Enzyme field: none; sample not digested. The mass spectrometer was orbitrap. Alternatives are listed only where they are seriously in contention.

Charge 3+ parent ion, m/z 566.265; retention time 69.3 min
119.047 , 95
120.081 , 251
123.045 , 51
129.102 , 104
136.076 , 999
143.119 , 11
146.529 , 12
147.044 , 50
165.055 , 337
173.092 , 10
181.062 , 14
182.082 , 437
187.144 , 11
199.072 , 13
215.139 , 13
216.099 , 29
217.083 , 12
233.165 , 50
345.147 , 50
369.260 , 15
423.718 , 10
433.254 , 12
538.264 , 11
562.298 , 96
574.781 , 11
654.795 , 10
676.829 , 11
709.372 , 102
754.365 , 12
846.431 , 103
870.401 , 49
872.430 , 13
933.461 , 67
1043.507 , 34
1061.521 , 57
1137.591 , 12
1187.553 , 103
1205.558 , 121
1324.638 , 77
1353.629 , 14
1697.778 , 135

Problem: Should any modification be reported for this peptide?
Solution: No reportable modification.

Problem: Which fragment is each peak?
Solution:
- 182.082: y1 +Y
- 345.147: y2 +Y
- 433.254: b3 +RYI
- 562.298: b4 +E
- 709.372: b5 +F
- 846.431: b6 +H
- 423.718: b6 2+
- 933.461: b7 +S
- 1061.521: b8 +Q
- 574.781: b9 2+ +S
- 1205.558: b10 +G
- 676.829: b11 2+ +F
- 1043.507: b8-H2O
- 1187.553: b10-H2O
- 216.099: internal-SQ
- 120.081: immonium F
- 136.076: immonium Y

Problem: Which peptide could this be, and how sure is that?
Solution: RYIEFHSQSGFYY
Certainty: 99%

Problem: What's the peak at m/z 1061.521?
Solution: m/z 1061.521, ion b8, the first 8 residues (RYIEFHSQ), charge 1+.